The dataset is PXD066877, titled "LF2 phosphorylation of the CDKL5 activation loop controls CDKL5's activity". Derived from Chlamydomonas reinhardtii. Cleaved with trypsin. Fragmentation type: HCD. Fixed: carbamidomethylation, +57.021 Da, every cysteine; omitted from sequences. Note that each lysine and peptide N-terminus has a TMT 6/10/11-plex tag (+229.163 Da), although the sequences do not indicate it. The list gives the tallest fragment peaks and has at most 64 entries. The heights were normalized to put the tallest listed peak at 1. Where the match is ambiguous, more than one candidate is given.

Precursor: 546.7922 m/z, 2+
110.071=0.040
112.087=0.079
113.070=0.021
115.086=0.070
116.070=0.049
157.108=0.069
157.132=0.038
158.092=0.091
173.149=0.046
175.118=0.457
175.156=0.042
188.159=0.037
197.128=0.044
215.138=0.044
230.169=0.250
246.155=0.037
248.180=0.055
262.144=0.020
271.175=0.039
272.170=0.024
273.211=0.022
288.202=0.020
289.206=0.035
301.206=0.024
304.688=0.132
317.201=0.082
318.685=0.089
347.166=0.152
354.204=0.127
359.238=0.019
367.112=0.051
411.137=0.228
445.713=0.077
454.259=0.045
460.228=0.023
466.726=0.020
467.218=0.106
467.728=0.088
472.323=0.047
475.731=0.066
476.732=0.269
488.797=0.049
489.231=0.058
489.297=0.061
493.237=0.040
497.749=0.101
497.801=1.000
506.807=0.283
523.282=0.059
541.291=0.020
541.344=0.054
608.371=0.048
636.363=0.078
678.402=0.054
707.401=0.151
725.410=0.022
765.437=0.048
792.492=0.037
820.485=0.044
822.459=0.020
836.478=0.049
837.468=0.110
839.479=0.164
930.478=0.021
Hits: {"SHS[+79.9663]LALR": "99%"}
Modifications: phosphorylation on S3 | Formula: C41[13C]4H79N13[15N]O15P | Monoisotopic mass: 1091.5691 Da | Matched intensity: 50% | Bond coverage: 6 of 6 | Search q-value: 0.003 | Source protein: Ion transport domain-containing protein (CHLRE_10g444850v5, A0A2K3DAR0) | Location: 2139-2145 | Residues whose order the peaks leave open: none
Marked peaks:
497.801: precursor-H3PO4++
175.118: y1
230.169: whole tag
707.401: b5-H3PO4
354.204: b5-H3PO4++
158.092: y1-NH3
318.685: b4-H3PO4++
317.201: b1
112.087: imm R-NH3
636.363: b4-H3PO4
157.108: y1-H2O
523.282: b3-H3PO4
541.344: y5-H3PO4
678.402: y6-H3PO4
472.323: y4
454.259: b2
820.485: b6-H3PO4
110.071: imm H
271.175: y2-NH3
289.206: a1
288.202: y2
359.238: y3